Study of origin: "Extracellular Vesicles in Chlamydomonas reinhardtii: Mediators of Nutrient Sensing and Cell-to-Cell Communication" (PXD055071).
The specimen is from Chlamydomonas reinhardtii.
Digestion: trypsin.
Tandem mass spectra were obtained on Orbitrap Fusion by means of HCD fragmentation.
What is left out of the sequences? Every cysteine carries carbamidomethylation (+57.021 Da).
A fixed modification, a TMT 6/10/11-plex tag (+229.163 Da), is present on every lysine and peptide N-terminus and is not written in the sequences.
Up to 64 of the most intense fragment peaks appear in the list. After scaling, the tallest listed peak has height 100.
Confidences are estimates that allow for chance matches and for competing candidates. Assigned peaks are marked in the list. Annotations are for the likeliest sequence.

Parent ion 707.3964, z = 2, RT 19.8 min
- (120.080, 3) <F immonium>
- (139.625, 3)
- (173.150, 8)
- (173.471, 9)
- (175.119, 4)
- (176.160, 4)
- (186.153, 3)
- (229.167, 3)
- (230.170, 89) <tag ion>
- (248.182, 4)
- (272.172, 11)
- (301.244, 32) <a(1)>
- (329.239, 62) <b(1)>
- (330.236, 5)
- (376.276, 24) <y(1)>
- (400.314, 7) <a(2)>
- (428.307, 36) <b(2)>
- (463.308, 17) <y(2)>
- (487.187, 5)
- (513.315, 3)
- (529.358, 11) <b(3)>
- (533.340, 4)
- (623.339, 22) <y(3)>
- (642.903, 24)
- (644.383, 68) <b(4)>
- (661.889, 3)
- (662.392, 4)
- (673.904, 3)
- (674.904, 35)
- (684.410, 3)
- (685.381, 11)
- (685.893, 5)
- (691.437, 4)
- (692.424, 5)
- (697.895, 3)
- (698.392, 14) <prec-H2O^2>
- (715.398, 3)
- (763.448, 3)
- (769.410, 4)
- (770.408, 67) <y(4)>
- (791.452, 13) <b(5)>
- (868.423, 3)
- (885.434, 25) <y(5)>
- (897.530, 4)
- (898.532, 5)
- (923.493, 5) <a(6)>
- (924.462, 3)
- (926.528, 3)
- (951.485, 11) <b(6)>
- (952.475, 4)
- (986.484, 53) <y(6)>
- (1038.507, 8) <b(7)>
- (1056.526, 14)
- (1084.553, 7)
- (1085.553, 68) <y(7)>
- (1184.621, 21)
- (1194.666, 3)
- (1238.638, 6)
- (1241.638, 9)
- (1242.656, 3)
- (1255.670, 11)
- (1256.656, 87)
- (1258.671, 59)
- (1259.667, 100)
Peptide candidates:
#1 VVTDFCSK (0.99)
PTMs: only the fixed ones | Formula: C57[13C]8H106N12[15N]2O18S | Precursor mass error: +3.0 ppm | Backbone bonds with an ion: 7 of 7 | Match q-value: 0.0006 | Neutral mass: 1412.778 Da | Order taken from the database: none